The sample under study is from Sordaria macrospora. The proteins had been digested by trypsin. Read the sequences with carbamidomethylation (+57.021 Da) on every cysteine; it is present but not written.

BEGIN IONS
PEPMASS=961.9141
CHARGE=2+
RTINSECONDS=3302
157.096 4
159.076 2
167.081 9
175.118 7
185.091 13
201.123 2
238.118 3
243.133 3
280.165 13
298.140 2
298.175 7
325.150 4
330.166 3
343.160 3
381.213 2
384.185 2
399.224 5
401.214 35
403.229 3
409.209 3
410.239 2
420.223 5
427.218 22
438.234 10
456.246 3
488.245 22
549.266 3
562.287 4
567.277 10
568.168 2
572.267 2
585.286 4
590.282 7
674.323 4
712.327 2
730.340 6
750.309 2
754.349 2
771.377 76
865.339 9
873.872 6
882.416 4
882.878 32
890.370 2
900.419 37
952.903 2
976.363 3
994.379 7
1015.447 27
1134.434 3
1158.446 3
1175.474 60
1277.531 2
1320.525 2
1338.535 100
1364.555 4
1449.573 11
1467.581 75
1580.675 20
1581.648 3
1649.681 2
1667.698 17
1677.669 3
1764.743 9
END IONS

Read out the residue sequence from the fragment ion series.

Given a precursor m/z of 961.9141 and a charge of 2+, the neutral mass equals 1921.814 Da.

Take water plus a proton (19.018) as the start and read the y series from the C-terminus:
y1 175.118: +156.100 = R
y3 401.214: +226.096 = a gap that could be E + P
y4 488.245: +87.031 = S
y5 674.323: +186.078 = W
y6 771.377: +97.054 = P
y7 900.419: +129.042 = E
y8 1015.447: +115.028 = D
y9 1175.474: +160.027 = C(+57.02)
y10 1338.535: +163.061 = Y
y11 1467.581: +129.046 = E
y12 1580.675: +113.094 = L/I
y13 1667.698: +87.023 = S
y14 1764.743: +97.045 = P
From: last y ion; to: whole peptide (MH+); difference: 158.08 = a gap that could be A + S, or G + T

Start at 1.007 (a proton) and follow the b series from the N-terminus:
b2 159.076: +158.069 = a gap that could be A + S, or G + T
b4 343.160: +184.084 = a gap that could be P + S
b5 456.246: +113.086 = L/I
b6 585.286: +129.040 = E

Result: [158.069 Da]PSLEYCDEPWS[226.096 Da]R, incomplete where a mass is shown. I and L are not distinguished.

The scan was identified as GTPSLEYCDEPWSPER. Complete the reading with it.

- GT: calculated 158.069, observed 158.069
- PE: calculated 226.095, observed 226.096
Calculated mass 1921.815 Da; observed 1921.814 Da.

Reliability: 0.99
Fragment annotation:
ion	m/z
y10	1338.54
y6	771.38
y11	1467.58
y9	1175.47
y7	900.42
y3	401.21
y14++	882.88
y8	1015.45
y4	488.25
int. PSLE	427.22
y12	1580.68
y13	1667.70
int. PSL-H2O	280.17
int. PS	185.09
y11-H2O	1449.57
b5-H2O	438.23
b6-H2O	567.28
y14	1764.74
int. PS-H2O	167.08
int. PSL	298.18
y1	175.12
int. PSLEY	590.28
b7-H2O	730.34
y14-H2O++	873.87
int. TPSL	399.22
b4-H2O	325.15
y7-H2O	882.42
int. PS-CO	157.10
y5	674.32
b6	585.29
b3-H2O	238.12
int. LE	243.13
b5	456.25
b10-H2O	1134.43
y9-NH3	1158.45
b4	343.16
int. SLE	330.17
y13-H2O	1649.68
int. PSLEYC	750.31
int. EYCD	568.17
y3-NH3	384.19
b2	159.08
y6-NH3	754.35
int. SL	201.12
y10-H2O	1320.53
b8-H2O	890.37
p-H2O++	952.90